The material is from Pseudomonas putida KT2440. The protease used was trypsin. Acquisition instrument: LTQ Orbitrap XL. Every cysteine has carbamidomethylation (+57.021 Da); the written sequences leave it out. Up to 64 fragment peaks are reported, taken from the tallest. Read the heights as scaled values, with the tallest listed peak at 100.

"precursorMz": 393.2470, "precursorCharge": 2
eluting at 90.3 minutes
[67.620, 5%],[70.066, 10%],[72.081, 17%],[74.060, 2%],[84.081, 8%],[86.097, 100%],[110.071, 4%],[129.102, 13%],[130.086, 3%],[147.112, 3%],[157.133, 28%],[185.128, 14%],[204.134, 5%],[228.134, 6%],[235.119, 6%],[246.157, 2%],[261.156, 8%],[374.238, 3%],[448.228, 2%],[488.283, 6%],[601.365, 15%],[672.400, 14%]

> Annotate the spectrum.
147.112 is y1 +K | 261.156 is y2 +N | 374.238 is y3 +L | 488.283 is y4 +N | 601.365 is y5 +L | 672.400 is y6 +A | 185.128 is b2 +LA | 129.102 is y1-H2O | 130.086 is y1-NH3 | 157.133 is a2 | 228.134 is LN internal | 84.081 is Imm-K-NH3 | 86.097 is Imm-L/I

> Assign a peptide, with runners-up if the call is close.
LALNLNK, probability 0.99

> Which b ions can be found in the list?
b2.

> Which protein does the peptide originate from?
Phosphoribosylformylglycinamidine cyclo-ligase (purM, Q88MA9), residues 73 to 79.